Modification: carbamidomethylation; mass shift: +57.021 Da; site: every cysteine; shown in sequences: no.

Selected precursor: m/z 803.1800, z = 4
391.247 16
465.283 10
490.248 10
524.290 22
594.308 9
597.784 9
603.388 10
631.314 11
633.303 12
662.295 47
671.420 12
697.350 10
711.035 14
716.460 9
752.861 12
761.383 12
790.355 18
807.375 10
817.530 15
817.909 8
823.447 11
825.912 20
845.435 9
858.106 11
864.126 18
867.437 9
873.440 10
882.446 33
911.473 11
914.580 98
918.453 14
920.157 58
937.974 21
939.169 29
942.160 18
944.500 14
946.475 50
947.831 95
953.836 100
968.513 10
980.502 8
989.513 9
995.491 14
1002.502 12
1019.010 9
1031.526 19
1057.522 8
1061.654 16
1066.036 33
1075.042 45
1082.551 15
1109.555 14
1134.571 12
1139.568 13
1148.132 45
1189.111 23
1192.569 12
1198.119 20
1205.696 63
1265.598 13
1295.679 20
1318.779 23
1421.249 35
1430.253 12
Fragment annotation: {"603.388": "y5", "716.460": "y6 +I", "817.530": "y7 +T", "914.580": "y8 +P", "1061.654": "y9 +F", "1205.696": "y11 +GS", "1318.779": "y12 +L", "490.248": "b4", "662.295": "b6 +GD", "790.355": "b7 +Q", "918.453": "b8 +K", "597.784": "b10^2+ +EF", "1265.598": "b11 +A", "633.303": "b11^2+", "697.350": "b12^2+ +K", "761.383": "b13^2+ +Q", "825.912": "b14^2+ +E", "882.446": "b15^2+ +L", "946.475": "b16^2+ +Q", "631.314": "b16^3+", "1031.526": "b18^2+ +LG", "1075.042": "b19^2+ +S", "989.513": "b26^3+", "752.861": "b13-NH3^2+", "873.440": "b15-H2O^2+", "937.974": "b16-NH3^2+", "1066.036": "b19-H2O^2+", "1139.568": "b20-H2O^2+", "1295.679": "b23-NH3^2+", "671.420": "int. PTILVF"}
ID: FRADGDQKEFAKQELQLGSFPTILVFPK
Confidence: 99%
Modifications: none; Theoretical neutral mass: 3208.6921 Da; Error: -0.4 ppm; Explained intensity: 49%; Cleavages seen: 19 of 27; Precursor neutral mass: 3208.691 Da

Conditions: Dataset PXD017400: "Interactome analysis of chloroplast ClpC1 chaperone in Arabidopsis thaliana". Sample: Arabidopsis thaliana. In vivo substrate trapping of the chloroplast chaperone CLPC1 in Arabidopsis thaliana. Rosette leaf extracts from plants expressing STREPII-tagged CLPC1 wild type or a Walker B trap mutant were affinity purified and analysed by gel-slice LC-MS/MS to find enriched interactors. Sample conditions: material: rosette leaf, StrepTactin affinity eluate. Digestion enzyme: trypsin. Which instrument? Q Exactive.